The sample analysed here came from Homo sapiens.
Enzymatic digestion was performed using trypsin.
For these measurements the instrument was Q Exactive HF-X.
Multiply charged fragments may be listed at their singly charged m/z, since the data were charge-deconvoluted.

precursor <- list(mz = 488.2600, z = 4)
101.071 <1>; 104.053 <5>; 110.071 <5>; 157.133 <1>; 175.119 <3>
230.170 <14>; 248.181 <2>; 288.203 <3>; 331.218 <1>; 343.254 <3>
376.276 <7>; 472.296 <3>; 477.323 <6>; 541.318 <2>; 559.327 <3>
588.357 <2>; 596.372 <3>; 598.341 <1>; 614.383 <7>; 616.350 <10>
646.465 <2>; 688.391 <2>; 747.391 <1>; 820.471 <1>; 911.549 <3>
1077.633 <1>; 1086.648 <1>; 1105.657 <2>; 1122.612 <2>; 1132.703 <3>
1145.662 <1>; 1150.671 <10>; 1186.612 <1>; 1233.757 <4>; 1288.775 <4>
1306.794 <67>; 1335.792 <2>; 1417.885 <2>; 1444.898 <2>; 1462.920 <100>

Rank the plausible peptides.
[TMT6plex]-LESGMQNM[Oxidation]SIHTK[TMT6plex], 0.98

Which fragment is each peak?
* 376.28 = y1
* 477.32 = y2
* 614.38 = y3
* 343.25 = b1
* 472.30 = b2
* 559.33 = b3
* 616.35 = b4
* 747.39 = b5
* 596.37 = y3-H2O
* 1186.61 = y8-NH3
* 541.32 = b3-H2O
* 598.34 = b4-H2O
* 588.36 = a4
* 101.07 = immonium Q
* 104.05 = immonium M
* 110.07 = immonium H
* 230.17 = whole tag

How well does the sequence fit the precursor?
Computed m/z 488.2602, giving -0.4 ppm error.